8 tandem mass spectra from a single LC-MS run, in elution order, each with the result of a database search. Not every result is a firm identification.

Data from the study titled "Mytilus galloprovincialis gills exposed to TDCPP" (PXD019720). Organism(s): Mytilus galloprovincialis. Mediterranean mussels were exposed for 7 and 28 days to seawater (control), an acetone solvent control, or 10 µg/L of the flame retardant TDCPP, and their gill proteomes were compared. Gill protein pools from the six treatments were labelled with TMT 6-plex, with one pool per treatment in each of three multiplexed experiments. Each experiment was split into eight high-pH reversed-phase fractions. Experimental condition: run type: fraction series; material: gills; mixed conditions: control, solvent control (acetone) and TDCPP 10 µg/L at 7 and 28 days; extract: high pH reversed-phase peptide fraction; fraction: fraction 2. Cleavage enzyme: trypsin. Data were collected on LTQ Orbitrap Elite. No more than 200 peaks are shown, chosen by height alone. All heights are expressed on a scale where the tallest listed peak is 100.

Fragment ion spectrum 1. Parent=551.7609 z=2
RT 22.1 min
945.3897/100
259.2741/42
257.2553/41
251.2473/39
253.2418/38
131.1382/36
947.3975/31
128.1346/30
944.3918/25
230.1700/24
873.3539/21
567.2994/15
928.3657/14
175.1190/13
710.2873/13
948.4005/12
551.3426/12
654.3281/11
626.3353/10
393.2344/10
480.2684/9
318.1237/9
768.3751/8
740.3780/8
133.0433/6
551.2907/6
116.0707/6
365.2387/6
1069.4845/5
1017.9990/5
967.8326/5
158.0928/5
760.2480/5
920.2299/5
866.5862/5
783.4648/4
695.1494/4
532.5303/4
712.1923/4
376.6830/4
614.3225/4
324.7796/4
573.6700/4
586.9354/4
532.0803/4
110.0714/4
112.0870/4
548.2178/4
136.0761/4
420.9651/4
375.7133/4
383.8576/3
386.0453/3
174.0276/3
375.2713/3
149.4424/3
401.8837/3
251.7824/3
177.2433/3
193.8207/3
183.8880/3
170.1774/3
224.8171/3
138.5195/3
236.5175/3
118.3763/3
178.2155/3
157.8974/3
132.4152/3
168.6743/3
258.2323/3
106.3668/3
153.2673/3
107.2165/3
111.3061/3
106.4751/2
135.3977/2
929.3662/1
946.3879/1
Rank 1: [TMT6plex]-YSSSNC[Carbamidomethyl]R
Chance of being right: 75%
Annotation: reporter ion (131.1382), reporter ion (128.1346), intact tag (230.1700), b3 (567.2994), y1 (175.1190), y6 (710.2873), b4 (654.3281), a4 (626.3353), b1 (393.2344), b2 (480.2684), y2-NH3 (318.1237), b5 (768.3751), a5 (740.3780), immonium C(cam) (133.0433), a1 (365.2387), y1-NH3 (158.0928), immonium R-NH3 (112.0870), immonium Y (136.0761)

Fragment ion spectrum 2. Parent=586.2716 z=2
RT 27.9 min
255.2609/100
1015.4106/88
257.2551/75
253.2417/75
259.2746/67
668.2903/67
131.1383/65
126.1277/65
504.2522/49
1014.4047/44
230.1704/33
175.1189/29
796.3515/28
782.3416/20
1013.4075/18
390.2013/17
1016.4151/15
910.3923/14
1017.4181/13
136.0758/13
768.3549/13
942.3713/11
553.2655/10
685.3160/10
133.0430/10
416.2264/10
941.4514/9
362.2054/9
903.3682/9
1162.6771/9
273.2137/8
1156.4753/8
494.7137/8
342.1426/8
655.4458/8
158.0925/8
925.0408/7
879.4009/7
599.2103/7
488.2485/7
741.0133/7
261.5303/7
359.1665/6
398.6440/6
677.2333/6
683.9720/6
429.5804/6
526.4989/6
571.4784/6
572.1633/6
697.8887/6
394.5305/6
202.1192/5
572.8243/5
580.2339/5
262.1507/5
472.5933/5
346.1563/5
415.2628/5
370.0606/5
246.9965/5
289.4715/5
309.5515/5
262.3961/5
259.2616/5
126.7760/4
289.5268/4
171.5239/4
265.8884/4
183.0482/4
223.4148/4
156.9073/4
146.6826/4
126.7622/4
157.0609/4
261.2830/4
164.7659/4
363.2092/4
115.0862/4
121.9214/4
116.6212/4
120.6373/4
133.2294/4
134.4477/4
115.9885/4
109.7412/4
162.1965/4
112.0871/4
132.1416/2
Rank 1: [TMT6plex]-C[Carbamidomethyl]YDQNSR
Chance of being right: 80%
Annotation: b3 (668.2903), reporter ion (131.1383), reporter ion (126.1277), y4 (504.2522), intact tag (230.1704), y1 (175.1189), b4 (796.3515), y6 (782.3416), b1 (390.2013), b5 (910.3923), immonium Y (136.0758), a4 (768.3549), b2 (553.2655), immonium C(cam) (133.0430), a1 (362.2054), y1-NH3 (158.0925), y3-NH3 (359.1665), y2 (262.1507), a1 isotope (363.2092), immonium R-NH3 (112.0871), reporter ion isotope (132.1416)

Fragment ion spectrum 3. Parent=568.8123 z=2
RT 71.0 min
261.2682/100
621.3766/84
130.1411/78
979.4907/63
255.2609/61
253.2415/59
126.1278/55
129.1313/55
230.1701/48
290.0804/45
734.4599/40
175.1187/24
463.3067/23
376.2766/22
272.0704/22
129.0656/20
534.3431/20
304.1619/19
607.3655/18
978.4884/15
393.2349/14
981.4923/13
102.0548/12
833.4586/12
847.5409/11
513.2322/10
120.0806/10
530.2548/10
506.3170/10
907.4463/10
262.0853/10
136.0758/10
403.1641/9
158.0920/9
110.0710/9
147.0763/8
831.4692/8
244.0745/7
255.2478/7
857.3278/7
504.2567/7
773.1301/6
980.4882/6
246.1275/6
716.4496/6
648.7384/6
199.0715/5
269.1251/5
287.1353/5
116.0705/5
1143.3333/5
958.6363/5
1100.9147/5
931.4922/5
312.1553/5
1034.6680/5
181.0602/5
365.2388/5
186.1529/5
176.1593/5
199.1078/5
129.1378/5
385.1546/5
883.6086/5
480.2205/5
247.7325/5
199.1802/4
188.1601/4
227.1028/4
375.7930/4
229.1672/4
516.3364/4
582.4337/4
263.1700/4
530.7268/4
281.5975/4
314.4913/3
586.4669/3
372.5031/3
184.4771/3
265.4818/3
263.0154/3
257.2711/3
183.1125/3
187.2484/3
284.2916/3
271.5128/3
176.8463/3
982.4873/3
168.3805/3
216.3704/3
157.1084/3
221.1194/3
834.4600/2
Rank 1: [TMT6plex]-YLTPEER
Chance of being right: 70%
Annotation: reporter ion (130.1411), reporter ion (126.1278), reporter ion (129.1313), intact tag (230.1701), y1 (175.1187), y2 (304.1619), b3 (607.3655), b1 (393.2349), immonium E (102.0548), b5 (833.4586), y4-NH3 (513.2322), y4 (530.2548), b2 (506.3170), immonium Y (136.0758), y1-NH3 (158.0920), y2-NH3 (287.1353), a1 (365.2388), reporter ion (129.1378), y1-H2O (157.1084), b5 isotope (834.4600)

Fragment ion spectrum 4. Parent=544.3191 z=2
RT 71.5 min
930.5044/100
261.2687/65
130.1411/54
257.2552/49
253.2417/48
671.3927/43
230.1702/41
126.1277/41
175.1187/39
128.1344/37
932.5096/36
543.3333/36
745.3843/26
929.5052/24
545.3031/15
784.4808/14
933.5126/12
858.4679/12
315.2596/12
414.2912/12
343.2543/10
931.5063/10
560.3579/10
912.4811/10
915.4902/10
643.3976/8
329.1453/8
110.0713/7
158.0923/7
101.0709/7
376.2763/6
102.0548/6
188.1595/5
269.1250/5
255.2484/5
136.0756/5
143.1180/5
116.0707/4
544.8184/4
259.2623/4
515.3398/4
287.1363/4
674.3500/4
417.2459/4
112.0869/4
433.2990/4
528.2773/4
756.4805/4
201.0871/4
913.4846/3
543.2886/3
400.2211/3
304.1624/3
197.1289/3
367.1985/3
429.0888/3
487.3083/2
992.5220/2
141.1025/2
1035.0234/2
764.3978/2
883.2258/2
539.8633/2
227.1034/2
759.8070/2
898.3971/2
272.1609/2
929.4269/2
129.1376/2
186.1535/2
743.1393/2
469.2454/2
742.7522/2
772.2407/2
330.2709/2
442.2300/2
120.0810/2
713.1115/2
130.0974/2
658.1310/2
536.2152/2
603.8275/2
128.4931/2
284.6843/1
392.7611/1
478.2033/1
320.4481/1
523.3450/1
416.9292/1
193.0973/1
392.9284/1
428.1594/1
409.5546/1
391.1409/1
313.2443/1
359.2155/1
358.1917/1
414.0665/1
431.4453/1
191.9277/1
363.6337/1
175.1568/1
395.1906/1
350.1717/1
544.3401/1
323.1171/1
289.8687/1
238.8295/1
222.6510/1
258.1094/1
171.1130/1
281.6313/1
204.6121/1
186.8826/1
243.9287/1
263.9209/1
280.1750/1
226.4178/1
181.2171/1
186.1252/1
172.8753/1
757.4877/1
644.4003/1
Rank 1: no reliable match

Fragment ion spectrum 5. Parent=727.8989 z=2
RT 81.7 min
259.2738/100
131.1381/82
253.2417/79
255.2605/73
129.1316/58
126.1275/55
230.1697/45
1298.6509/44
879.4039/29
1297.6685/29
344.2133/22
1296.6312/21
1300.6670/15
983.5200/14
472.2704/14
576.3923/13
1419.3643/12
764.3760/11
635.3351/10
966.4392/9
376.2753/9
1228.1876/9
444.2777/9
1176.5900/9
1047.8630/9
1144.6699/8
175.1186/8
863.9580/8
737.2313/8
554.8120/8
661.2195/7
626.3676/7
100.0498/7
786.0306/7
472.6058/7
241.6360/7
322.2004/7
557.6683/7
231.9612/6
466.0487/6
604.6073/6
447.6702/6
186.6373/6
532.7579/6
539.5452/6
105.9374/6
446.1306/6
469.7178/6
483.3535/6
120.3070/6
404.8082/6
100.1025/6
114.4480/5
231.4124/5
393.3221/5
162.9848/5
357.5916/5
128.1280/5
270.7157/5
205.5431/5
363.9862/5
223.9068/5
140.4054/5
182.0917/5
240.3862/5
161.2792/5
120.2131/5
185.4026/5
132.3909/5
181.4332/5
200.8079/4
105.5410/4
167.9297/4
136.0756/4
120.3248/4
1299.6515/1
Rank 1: [TMT6plex]-NQYEDSLK[TMT6plex]
Chance of being right: 85%
Modifications: a TMT 6/10/11-plex tag on the N-terminus and a TMT 6/10/11-plex tag on K8 | Calculated monoisotopic mass: 1453.7819 Da | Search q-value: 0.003 | Source protein: Dynein heavy chain, axonemal (MGAL_10B002920, A0A8B6BVQ6) | Order not shown by the fragments: none
Annotation: reporter ion (131.1381), reporter ion (129.1316), reporter ion (126.1275), intact tag (230.1697), b5 (879.4039), b1 (344.2133), y6 (983.5200), b2 (472.2704), y3 (576.3923), b4 (764.3760), b3 (635.3351), b6 (966.4392), y1 (376.2753), a2 (444.2777), reporter ion (128.1280), immonium Y (136.0756)

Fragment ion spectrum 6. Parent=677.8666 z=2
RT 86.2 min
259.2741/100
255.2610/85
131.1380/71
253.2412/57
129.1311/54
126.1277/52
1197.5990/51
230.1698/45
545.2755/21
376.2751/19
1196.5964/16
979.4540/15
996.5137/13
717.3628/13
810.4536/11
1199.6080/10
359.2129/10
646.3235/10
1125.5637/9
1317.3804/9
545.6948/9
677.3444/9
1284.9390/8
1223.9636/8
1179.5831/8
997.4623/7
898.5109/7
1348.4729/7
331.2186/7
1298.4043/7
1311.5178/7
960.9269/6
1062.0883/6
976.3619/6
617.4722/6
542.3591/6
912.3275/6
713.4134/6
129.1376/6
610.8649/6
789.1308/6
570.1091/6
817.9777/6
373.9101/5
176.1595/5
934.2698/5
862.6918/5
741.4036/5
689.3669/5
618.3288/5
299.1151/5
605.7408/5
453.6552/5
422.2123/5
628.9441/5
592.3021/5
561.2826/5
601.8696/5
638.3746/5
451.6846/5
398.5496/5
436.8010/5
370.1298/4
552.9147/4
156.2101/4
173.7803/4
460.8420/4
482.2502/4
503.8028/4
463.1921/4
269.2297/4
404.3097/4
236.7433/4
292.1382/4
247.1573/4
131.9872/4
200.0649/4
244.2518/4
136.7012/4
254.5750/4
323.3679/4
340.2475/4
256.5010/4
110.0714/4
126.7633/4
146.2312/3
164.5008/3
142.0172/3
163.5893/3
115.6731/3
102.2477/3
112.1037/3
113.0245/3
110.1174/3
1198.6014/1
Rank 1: no peptide assigned

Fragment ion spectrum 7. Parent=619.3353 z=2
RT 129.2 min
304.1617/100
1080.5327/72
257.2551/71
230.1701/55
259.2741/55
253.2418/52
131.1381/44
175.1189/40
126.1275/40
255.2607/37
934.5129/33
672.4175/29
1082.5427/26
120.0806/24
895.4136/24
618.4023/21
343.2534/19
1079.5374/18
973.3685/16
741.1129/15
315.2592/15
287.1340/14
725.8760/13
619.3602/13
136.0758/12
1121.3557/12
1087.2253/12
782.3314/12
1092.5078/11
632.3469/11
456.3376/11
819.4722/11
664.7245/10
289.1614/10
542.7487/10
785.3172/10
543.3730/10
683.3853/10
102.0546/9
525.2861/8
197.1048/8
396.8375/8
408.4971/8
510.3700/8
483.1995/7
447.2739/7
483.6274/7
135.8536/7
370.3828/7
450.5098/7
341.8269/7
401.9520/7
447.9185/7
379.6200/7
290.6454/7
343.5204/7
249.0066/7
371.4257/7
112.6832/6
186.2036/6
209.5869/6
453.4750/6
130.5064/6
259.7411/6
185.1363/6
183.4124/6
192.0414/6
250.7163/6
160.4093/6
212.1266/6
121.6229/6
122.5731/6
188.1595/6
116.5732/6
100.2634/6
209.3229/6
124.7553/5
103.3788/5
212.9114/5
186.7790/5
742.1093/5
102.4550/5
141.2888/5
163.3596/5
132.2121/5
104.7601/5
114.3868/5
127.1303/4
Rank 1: [TMT6plex]-ILSEFDER
Chance of being right: 85%
Modifications: a TMT 6/10/11-plex tag on the N-terminus | Calculated monoisotopic mass: 1236.6553 Da | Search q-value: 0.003 | Order not shown by the fragments: none
Annotation: y2 (304.1617), intact tag (230.1701), reporter ion (131.1381), y1 (175.1189), reporter ion (126.1275), b6 (934.5129), b4 (672.4175), immonium F (120.0806), y7 (895.4136), b1 (343.2534), a1 (315.2592), y2-NH3 (287.1340), y6 (782.3314), b2 (456.3376), b5 (819.4722), b3 (543.3730), immonium E (102.0546), reporter ion (127.1303)

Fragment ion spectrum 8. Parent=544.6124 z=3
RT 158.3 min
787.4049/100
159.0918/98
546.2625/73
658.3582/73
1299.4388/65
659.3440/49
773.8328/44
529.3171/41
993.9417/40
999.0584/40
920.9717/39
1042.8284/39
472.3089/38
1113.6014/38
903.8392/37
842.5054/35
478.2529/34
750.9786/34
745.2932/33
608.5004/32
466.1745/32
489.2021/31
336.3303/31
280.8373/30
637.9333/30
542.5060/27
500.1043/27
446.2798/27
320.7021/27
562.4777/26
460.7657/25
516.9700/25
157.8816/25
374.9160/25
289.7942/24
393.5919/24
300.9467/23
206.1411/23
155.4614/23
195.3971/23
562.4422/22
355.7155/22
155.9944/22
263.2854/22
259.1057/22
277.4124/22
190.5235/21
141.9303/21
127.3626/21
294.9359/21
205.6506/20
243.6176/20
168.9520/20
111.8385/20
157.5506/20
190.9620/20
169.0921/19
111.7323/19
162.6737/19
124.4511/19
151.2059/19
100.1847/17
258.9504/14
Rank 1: [TMT6plex]-DALEEWIQENR
Chance of being right: 80%
Annotation: b5 (787.4049), immonium W (159.0918), y4 (546.2625), b4 (658.3582), y5 (659.3440), b3 (529.3171)